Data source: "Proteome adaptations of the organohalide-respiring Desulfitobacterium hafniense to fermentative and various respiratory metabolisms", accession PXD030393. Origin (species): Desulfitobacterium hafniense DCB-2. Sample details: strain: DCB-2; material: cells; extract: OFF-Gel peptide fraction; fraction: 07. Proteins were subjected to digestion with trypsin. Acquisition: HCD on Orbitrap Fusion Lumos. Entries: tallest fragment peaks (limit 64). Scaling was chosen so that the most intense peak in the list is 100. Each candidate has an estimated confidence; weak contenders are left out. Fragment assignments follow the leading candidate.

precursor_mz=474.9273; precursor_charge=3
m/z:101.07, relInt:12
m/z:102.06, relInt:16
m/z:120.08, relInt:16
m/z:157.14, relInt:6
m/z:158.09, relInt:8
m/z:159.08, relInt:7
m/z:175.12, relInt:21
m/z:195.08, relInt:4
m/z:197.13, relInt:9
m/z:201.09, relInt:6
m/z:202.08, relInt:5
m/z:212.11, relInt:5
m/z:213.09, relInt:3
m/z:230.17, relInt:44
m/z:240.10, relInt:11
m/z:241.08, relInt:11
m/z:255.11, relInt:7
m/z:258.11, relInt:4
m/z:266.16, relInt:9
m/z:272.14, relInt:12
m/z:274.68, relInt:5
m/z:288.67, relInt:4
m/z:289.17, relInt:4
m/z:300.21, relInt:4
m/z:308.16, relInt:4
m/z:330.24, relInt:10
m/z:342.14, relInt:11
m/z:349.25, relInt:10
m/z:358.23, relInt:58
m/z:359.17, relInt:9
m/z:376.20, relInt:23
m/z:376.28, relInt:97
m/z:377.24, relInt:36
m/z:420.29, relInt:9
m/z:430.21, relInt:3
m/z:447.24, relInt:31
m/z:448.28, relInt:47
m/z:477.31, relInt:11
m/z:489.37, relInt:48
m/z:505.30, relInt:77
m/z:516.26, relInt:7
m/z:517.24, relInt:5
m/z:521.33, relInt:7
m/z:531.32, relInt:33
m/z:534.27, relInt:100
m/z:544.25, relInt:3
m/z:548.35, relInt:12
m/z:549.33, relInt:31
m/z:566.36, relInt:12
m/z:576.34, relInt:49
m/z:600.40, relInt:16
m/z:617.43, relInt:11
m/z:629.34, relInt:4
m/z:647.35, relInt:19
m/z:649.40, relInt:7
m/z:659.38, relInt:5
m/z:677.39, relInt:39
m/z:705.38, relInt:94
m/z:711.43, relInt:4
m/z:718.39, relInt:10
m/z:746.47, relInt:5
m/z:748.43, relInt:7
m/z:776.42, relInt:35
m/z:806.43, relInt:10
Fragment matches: y1+ +R = 175.12, y2+ +N = 289.17, y3+ +S = 376.20, y4+ +A = 447.24, y5+ +S = 534.27, y6+ +L = 647.35, y7+ +A = 718.39, b1+ +(+229.16)-Q = 358.23, b2+ +F = 505.30, b3+ +A = 576.34, b4+ +E = 705.38, b5+ +A = 776.42, y1-NH3+ = 158.09, y2-NH3+ = 272.14, y3-NH3+ = 359.17, y4-NH3+ = 430.21, y5-H2O+ = 516.26, y5-NH3+ = 517.24, y6-H2O+ = 629.34, a1+ = 330.24, a2+ = 477.31, a3+ = 548.35, a4+ = 677.39, a5+ = 748.43, SA internal = 159.08, AE internal = 201.09, SN internal = 202.08, immonium Q = 101.07, immonium E = 102.06, immonium F = 120.08, tag ion = 230.17
Best hit: (+229.16)-QFAEALSASNR
Confidence: 0.99
Other candidates: none found
Modified residues: a TMT 6/10/11-plex tag on the N-terminus | Formula: C58[13C]4H100N17[15N]O20 | Calculated mass: 1421.7466 Da | Precursor mass error: +9.5 ppm | Intensity explained: 61% | Backbone bonds with an ion: 10 of 10 | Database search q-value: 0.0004 | From protein: Rubrerythrin (Dhaf_2235, B8FSQ7) | Protein positions: 102-112 | Neutral mass: 1421.760 Da | Order not shown by the fragments: none